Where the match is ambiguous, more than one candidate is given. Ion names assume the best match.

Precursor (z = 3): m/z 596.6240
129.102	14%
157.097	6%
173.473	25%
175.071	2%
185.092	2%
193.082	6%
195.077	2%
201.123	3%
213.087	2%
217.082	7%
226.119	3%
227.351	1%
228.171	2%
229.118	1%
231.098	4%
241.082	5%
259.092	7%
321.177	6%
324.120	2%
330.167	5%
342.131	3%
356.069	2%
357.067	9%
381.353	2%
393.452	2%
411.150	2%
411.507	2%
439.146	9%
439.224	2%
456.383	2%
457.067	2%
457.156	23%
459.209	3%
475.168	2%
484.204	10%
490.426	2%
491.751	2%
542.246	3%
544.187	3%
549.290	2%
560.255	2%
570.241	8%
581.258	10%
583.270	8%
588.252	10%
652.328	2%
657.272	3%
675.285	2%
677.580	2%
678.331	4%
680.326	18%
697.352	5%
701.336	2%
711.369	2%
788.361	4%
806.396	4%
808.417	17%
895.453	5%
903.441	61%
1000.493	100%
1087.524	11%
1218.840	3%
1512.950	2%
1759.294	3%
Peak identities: 193.08: y2 +SS; 321.18: y3 +K; 549.29: y5 +EV; 678.33: y6 +E; 806.40: y7 +Q; 903.44: y8 +P; 1000.49: y9 +P; 1087.52: y10 +S; 259.09: b2 +EE; 475.17: b4 +TD; 588.25: b5 +L; 701.34: b6 +I; 788.36: b7 +S; 175.07: y2-H2O; 491.75: y9-H2O(2+); 241.08: b2-H2O; 342.13: b3-H2O; 457.16: b4-H2O; 570.24: b5-H2O; 231.10: a2; 560.26: a5; 157.10: int(SP-CO); 185.09: int(SP); 201.12: int(IS); 217.08: int(TD); 226.12: int(PQ); 228.17: int(VK); 229.12: int(DL); 330.17: int(TDL); 459.21: int(ETDL); 484.20: int(PQEE); 581.26: int(PPQEE); 583.27: int(PQEEV); 680.33: int(PPQEEV); 711.37: int(PQEEVK)
Possible sequences:
#1 EETDLISPPQEEVKSS - confident
Modifications: none | Formula: C75H122N18O32 | Calculated mass: 1786.8473 Da | Precursor error: +1.6 ppm | Cleavages seen: 11 of 15 | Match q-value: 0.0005 | Protein match: Trans-Golgi network integral membrane protein 2 (TGOLN2, O43493) | Organism: Homo sapiens | Order taken from the database: T3-D4, E12-V13

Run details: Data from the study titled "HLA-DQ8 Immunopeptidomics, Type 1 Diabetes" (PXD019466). The sample was obtained from Homo sapiens. Peptides presented by HLA-DQ8 were immunopurified from one EBV-transformed B lymphoblastoid cell line to identify linear, spliced and modified peptides. The design is a single sample split into HPLC fractions, with no comparison between conditions. The sample: material: B lymphoblastoid cells (EBV-transformed), HLA-DQ8 immunopurified peptides; extract: anti-HLA-DQ immunoaffinity, acid elution. No protease was added before measurement. The mass spectrometer used for acquisition was Orbitrap Fusion.